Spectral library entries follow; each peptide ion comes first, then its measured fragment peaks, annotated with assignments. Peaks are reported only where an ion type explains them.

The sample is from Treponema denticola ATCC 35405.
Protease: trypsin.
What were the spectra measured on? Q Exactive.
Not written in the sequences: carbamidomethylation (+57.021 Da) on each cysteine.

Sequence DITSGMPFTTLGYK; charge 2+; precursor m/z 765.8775
120.081	18.0 "imm F"
129.102	21.5 "y1-18"
130.086	8.6 "y1-17"
136.076	15.6 "imm Y"
147.113	14.2 "y1"
161.092	5.1 "TS-28 internal"
171.076	12.4 "TS-18 internal"
171.112	3.0 "LG internal"
189.087	6.1 "TS internal"
197.128	3.7 "IT-18 internal"
201.123	100.0 "a2"
215.139	6.5 "IT internal"
217.133	12.7 "PF-28 internal"
228.098	22.0 "TSG-18 internal"
229.118	24.5 "b2"
245.128	13.5 "PF internal"
246.108	15.0 "TSG internal"
272.160	3.4 "TLG internal"
310.176	5.4 "y2"
312.156	9.2 "b3-18"
328.165	12.7 "PFT-18 internal"
330.166	6.8 "b3"
346.176	10.9 "PFT internal"
367.197	15.1 "y3"
447.224	6.8 "PFTT internal"
456.209	7.7 "b5-18"
480.282	12.2 "y4"
581.327	10.4 "y5"
682.378	10.1 "y6"
829.445	4.1 "y7"
926.497	27.1 "y8"
1114.560	3.2 "y10"
P(correct): 99%

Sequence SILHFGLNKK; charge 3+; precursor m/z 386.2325
120.081	9.7 "imm F"
129.102	32.7 "y1-18"
130.086	10.7 "y1-17"
143.118	2.5 "GL-28 internal"
147.113	14.6 "y1"
171.113	2.0 "GL internal"
173.128	100.0 "a2"
201.123	4.7 "b2"
205.097	2.4 "FG internal"
223.155	13.7 "LH-28 internal"
228.134	3.9 "LN internal"
243.145	10.8 "NK internal"
251.150	36.9 "LH internal"
257.139	7.9 "HF-28 internal"
257.197	2.0 "y2-18"
275.208	5.3 "y2"
285.132	8.6 "HF internal"
318.182	3.3 "FGL internal"
342.157	2.1 "HFG internal"
364.235	2.9 "ILH internal"
372.223	3.1 "y3-17"
389.251	5.7 "y3"
398.218	7.4 "LHF internal"
413.735	3.4 "y7-17^2"
422.246	15.9 "y7^2"
432.224	3.4 "FGLN internal"
455.242	5.9 "LHFG internal"
478.788	2.2 "y8^2"
502.338	2.4 "y4"
542.329	3.0 "y5-17"
559.357	12.7 "y5"
689.399	4.5 "y6-17"
706.424	21.3 "y6"
843.484	2.4 "y7"
P(correct): 99%

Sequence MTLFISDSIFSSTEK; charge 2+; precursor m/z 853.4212
120.081	64.5 "imm F"
129.102	26.5 "y1-18"
130.086	9.7 "y1-17"
147.113	15.0 "y1"
173.128	9.0 "IS-28 internal"
187.144	13.2 "TL-28 internal"
197.129	7.4 "TL-18 internal"
201.123	12.4 "IS internal"
205.100	24.2 "a2"
215.085	100.0 "b2-18"
215.139	21.9 "TL internal"
233.095	37.3 "b2"
233.165	48.4 "LF-28 internal"
235.106	7.6 "FS internal"
258.145	14.0 "y2-18"
261.160	32.8 "LF internal"
272.087	7.9 "SDS-18 internal"
276.155	10.3 "y2"
290.098	11.9 "SDS internal"
298.140	7.2 "ISD-18 internal"
316.150	5.6 "ISD internal"
328.169	96.0 "b3-18"
330.183	6.0 "FIS-18 internal"
346.179	30.7 "b3"
348.192	7.8 "FIS internal"
362.207	18.4 "TLF internal"
377.204	14.9 "y3"
403.182	11.9 "ISDS internal"
464.235	25.2 "y4"
465.252	13.8 "a4"
493.248	8.5 "b4"
551.266	38.5 "y5"
698.335	37.5 "y6"
811.419	7.4 "y7"
898.450	15.9 "y8"
1013.477	10.0 "y9"
1100.510	37.2 "y10"
1213.595	19.4 "y11"
1360.665	8.9 "y12"
P(correct): 99%